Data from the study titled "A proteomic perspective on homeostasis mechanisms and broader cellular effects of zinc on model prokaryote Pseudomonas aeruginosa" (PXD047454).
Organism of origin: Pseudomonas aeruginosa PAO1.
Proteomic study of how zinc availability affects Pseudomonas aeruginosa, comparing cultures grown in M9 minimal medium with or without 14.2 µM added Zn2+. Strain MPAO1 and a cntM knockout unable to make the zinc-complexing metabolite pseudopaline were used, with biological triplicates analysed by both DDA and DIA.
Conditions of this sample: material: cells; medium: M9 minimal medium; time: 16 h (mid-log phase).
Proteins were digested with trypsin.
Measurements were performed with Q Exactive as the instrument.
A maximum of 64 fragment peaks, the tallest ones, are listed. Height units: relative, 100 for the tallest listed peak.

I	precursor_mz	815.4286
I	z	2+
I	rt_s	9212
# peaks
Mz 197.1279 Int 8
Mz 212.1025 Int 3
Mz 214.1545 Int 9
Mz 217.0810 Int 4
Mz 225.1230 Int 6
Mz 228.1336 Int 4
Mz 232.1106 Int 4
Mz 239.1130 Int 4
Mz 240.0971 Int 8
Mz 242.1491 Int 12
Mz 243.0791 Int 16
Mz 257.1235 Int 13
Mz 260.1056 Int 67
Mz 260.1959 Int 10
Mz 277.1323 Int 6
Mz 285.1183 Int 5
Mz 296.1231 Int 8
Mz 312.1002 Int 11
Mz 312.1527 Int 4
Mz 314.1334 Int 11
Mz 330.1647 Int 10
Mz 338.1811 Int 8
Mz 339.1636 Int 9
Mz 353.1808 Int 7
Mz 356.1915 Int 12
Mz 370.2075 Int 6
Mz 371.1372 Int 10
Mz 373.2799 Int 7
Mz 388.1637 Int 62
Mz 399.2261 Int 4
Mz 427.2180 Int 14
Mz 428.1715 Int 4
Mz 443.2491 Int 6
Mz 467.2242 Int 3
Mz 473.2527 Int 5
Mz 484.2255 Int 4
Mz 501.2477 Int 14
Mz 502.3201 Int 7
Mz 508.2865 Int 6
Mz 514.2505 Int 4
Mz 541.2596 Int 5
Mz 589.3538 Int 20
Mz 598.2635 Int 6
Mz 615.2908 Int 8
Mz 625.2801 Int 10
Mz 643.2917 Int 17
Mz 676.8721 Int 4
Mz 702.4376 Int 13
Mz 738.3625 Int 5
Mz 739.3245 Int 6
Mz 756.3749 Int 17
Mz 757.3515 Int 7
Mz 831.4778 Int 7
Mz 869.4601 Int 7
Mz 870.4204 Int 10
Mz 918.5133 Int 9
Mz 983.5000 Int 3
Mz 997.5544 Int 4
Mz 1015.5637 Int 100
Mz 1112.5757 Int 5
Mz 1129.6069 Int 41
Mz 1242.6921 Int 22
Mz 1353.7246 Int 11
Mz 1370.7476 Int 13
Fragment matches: y2+ 260.20 | y3+ 373.28 | y4+ 502.32 | y5+ 589.35 | y6+ 702.44 | y7+ 831.48 | y8+ 918.51 | y9+ 1015.56 | y9++ 508.29 | y10+ 1129.61 | y11+ 1242.69 | y12+ 1370.75 | b2+ 260.11 | b3+ 388.16 | b4+ 501.25 | b5+ 615.29 | y9-H2O+ 997.55 | y10-NH3+ 1112.58 | y12-NH3+ 1353.72 | y12-H2O++ 676.87 | b2-NH3+ 243.08 | b3-NH3+ 371.14 | b4-NH3+ 484.23 | b5-NH3+ 598.26 | a2+ 232.11 | a4+ 473.25 | internal-NP 212.10 | internal-QL-CO 214.15 | internal-SE 217.08 | internal-LN 228.13 | internal-QL 242.15 | internal-QQ 257.12 | internal-PSE-H2O 296.12 | internal-SEI-H2O 312.15 | internal-PSE 314.13 | internal-SEI 330.16 | internal-QLN 356.19 | internal-QQL 370.21 | internal-PSEI 427.22 | internal-ISEI 443.25 | internal-PSEIS 514.25 | internal-PSEISE 643.29
Putative peptide: MQQLNPSEISEIIK, probability 0.99
PTMs: none; Calculated mass: 1628.8444 Da; Error: -1.0 ppm; Matched intensity: 80%; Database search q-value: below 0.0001; Protein match: ATP synthase subunit alpha (atpA, Q9HT18); Position in protein: 1-14; Protein's organism: Pseudomonas aeruginosa